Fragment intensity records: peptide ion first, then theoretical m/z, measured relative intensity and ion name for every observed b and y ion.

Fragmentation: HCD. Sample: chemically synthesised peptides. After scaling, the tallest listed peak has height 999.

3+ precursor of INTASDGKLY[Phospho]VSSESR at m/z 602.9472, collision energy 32
175.119 70 y1
228.134 410 b2
262.151 270 y2
329.182 110 b3
391.194 40 y3
478.226 120 y4
510.724 70 y8++
565.258 370 y5
574.771 130 y9++
603.282 629 y10++
660.795 190 y11++
664.326 320 y6
704.311 809 y12++
739.830 539 y13++
773.345 20 b14++
787.394 40 b8
790.354 999 y14++
816.861 10 b15++
847.375 629 y15++
900.479 10 b9
907.356 370 y7
1020.440 410 y8
1148.535 30 y9
1205.556 80 y10
1320.583 30 y11
1407.615 30 y12

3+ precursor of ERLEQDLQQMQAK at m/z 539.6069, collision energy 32
147.113 70 y1
218.150 110 y2
286.151 30 b2
328.672 20 b5++
346.208 80 y3
367.187 20 y6++
386.185 70 b6++
399.235 20 b3
442.727 30 b7++
477.249 190 y4
528.278 170 b4
605.308 290 y5
656.336 90 b5
733.366 260 y6
771.363 999 b6
846.450 50 y7
884.447 190 b7
961.477 30 y8
1012.506 50 b8

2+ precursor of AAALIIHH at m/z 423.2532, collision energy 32
143.081 999 b2
156.077 719 y1
214.119 659 b3
260.156 50 y4++
293.136 689 y2
316.698 130 y5++
327.203 140 b4
352.216 80 y6++
387.735 30 y7++
406.220 500 y3
440.287 30 b5
519.304 709 y4
632.388 360 y5
703.425 360 y6
774.462 50 y7

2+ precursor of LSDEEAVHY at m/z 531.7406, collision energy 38
182.081 30 y1
201.123 140 b2
316.150 20 b3
319.140 999 y2
418.208 120 y3
489.246 90 y4
618.288 80 y5
747.331 80 y6
862.358 110 y7
949.390 200 y8

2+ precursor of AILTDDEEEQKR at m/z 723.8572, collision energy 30
175.119 140 y1
185.128 649 b2
298.213 210 b3
399.260 70 b4
431.272 90 y3
467.217 80 y7++
524.731 120 y8++
560.315 90 y4
575.255 480 y9++
631.797 999 y10++
688.339 100 y11++
689.358 150 y5
818.400 190 y6
933.427 270 y7
1048.454 539 y8
1149.502 859 y9
1262.586 539 y10

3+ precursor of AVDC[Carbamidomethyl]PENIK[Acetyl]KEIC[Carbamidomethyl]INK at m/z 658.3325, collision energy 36
147.113 200 y1
171.113 769 b2
261.156 589 y2
286.140 300 b3
374.240 160 y3
534.270 450 y4
537.802 50 y8++
647.354 250 y5
651.366 200 y10++
715.887 50 y11++
764.414 999 y12++
776.397 290 y6
844.429 240 y13++
901.942 230 y14++
904.492 390 y7
1074.598 480 y8
1187.682 130 y9
1301.725 150 y10
1430.767 50 y11
1527.820 60 y12

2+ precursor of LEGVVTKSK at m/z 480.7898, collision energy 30
147.113 130 y1
234.145 90 y2
243.134 490 b2
300.155 210 b3
359.727 40 y7++
362.240 90 y3
399.224 40 b4
424.248 80 y8++
463.287 220 y4
562.356 390 y5
661.424 70 y6
718.446 999 y7
814.467 20 b8
847.488 310 y8

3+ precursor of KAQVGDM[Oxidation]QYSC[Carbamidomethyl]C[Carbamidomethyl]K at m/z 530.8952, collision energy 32
147.113 50 y1
200.139 80 b2
277.607 30 y4++
300.161 30 b6++
307.143 300 y2
328.198 120 b3
359.138 40 y5++
373.679 140 b7++
427.266 230 b4
437.708 20 b8++
467.174 250 y3
484.288 50 b5
496.685 20 y7++
519.240 20 b9++
554.206 999 y4
582.710 10 y9++
599.315 529 b6
717.269 529 y5
746.350 140 b7
845.328 120 y6
874.409 150 b8